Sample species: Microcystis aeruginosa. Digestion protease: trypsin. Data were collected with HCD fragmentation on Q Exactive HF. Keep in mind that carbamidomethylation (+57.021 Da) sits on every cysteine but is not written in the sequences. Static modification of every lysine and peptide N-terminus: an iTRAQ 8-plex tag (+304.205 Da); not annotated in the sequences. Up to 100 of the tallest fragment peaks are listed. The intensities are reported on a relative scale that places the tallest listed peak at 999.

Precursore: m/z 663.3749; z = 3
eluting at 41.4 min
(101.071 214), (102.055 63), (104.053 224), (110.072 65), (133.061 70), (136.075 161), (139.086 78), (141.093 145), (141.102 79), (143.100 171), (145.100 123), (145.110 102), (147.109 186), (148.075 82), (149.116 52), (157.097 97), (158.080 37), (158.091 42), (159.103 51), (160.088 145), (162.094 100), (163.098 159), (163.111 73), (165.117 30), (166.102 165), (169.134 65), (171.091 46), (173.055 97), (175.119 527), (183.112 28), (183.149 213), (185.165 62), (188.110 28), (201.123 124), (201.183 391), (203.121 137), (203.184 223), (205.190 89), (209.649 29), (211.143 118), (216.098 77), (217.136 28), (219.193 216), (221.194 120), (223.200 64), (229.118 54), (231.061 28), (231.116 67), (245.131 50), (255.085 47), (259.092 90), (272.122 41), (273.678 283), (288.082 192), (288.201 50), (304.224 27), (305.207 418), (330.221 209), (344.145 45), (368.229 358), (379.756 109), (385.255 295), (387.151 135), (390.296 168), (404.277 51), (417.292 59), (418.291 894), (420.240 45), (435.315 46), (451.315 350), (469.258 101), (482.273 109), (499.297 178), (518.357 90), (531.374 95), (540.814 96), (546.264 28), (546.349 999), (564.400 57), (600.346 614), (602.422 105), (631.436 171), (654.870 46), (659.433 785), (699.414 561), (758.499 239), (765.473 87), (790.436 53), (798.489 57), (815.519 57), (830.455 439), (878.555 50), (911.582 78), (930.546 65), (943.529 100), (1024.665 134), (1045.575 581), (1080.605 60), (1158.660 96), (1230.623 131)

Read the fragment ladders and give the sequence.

Charge 3+ and m/z 663.3749 put the neutral mass of the precursor at 1987.103 Da.

y series, C-terminal end first, starting from the mass of water plus a proton (19.018):
y1 175.119: +156.101 = R
y2 288.201: +113.082 = L/I
y3 385.255: +97.054 = P
y4 499.297: +114.042 = N
y5 600.346: +101.049 = T
y6 699.414: +99.068 = V
y7 830.455: +131.041 = M
y8 943.529: +113.074 = L/I
y(n) 1230.623: +287.094 = an unread stretch
Step from the last y ion to MH+: 757.49 = an unread stretch

b ions, from the N-terminus, starting at a proton (1.007):
b1 418.291: +417.284 = L/I with the terminal +304.21
b2 546.349: +128.058 = Q
b3 659.433: +113.084 = L/I
b4 758.499: +99.066 = V
b5 815.519: +57.020 = G
b6 930.546: +115.027 = D
b7 1045.575: +115.029 = D
b8 1158.660: +113.085 = L/I

IQLVGDDLMVTNPIR matches; calculated mass 1987.108 Da. The ladders do not distinguish L from I.

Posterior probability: 99%
Matched peaks:
ion	m/z
Imm-Q	101.071
Imm-M	104.053
internal-VG	157.097
y1-NH3	158.091
internal-GD	173.055
y1	175.119
internal-VT-H2O	183.112
internal-PI-CO	183.149
internal-VT	201.123
internal-MV-CO	203.121
internal-PI	211.143
internal-TN	216.098
internal-LM-CO	217.136
internal-DL	229.118
internal-DD	231.061
internal-MV	231.116
internal-LM	245.131
internal-VGD	272.122
internal-GDD	288.082
y2	288.201
internal-DDL	344.145
y3-NH3	368.229
y3	385.255
internal-VGDD	387.151
a1	390.296
b1	418.291
y4-NH3	482.273
y4	499.297
a2	518.357
b2	546.349
y5	600.346
a3	631.436
b3	659.433
y6	699.414
b4	758.499
b5-NH3	798.489
b5	815.519
y7	830.455
b6	930.546
y8	943.529
b7	1045.575
b8	1158.660
y11	1230.623